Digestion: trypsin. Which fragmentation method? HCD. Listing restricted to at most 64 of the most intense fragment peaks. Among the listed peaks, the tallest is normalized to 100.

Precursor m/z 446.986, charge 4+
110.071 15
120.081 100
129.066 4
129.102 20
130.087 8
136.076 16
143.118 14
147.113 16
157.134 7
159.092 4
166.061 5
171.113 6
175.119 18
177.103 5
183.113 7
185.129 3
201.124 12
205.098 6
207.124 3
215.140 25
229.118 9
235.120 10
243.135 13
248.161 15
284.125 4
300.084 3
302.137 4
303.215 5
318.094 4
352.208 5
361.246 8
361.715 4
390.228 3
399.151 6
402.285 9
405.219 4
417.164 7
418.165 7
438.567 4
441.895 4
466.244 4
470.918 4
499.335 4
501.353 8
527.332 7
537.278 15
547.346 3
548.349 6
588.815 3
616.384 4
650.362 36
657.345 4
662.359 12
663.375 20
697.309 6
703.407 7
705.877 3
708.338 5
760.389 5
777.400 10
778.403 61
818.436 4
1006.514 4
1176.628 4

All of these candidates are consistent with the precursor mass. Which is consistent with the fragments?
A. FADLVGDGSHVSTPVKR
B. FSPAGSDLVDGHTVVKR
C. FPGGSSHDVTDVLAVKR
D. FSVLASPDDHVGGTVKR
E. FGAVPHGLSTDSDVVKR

Candidate E, FGAVPHGLSTDSDVVKR.

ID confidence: firm
Peaks accounted for: immonium H at 110.071; immonium F at 120.081; y1 at 175.119; a2 at 177.103; b2 at 205.098; int SDV-H2O at 284.125; int DSD-H2O at 300.084; int SDV at 302.137; y2 at 303.215; int DSD at 318.094; y6++ at 352.208; y3 at 402.285; int DSDV at 417.164; y12+++ at 438.567; y13+++ at 470.918; y4 at 501.353; y11++ at 588.815; y5 at 616.384; y12++ at 657.345; y6 at 703.407; y13++ at 705.877; y7 at 818.436; y9 at 1006.514; y11 at 1176.628